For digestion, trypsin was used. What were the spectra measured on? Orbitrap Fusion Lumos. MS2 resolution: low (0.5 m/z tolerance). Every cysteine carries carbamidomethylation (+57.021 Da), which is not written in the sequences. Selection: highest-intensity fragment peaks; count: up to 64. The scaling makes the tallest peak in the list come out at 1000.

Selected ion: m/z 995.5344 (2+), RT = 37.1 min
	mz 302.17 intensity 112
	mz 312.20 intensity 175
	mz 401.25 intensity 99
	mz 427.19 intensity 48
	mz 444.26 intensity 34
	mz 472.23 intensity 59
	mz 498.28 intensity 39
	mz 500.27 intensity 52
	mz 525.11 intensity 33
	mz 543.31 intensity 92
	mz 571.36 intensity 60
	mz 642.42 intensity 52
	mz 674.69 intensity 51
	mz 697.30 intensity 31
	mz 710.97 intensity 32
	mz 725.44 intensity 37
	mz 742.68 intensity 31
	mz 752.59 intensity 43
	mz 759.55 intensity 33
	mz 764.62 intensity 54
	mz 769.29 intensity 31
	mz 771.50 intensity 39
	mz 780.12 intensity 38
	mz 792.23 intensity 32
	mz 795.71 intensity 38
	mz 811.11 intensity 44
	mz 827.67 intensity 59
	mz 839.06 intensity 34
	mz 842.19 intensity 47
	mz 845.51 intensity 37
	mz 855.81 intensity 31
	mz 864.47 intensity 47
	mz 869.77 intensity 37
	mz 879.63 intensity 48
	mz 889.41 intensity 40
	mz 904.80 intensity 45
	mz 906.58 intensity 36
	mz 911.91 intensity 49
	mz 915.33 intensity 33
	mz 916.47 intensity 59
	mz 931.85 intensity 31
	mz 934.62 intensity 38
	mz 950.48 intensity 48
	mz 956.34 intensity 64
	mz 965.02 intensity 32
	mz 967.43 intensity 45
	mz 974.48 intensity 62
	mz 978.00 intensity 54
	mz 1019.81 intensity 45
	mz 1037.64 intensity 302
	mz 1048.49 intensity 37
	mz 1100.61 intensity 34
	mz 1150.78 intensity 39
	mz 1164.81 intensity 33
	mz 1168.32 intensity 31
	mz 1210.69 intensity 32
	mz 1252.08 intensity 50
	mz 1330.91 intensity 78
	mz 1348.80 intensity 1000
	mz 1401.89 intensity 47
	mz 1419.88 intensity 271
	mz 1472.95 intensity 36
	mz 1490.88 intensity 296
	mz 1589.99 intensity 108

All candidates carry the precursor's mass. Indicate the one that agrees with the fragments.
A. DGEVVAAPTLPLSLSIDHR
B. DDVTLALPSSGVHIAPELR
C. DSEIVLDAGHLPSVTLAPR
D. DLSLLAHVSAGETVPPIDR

Select A (DGEVVAAPTLPLSLSIDHR).

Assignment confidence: very strong
Labelled peaks:
b3	302.17
y2	312.20
b4	401.25
y3	427.19
a5	472.23
b5	500.27
a6	543.31
b6	571.36
b7	642.42
y15++	795.71
y7	827.67
y9	1037.64
y10	1150.78
y12-H2O	1330.91
y12	1348.80
y13-H2O	1401.89
y13	1419.88
y14-H2O	1472.95
y14	1490.88
y15	1589.99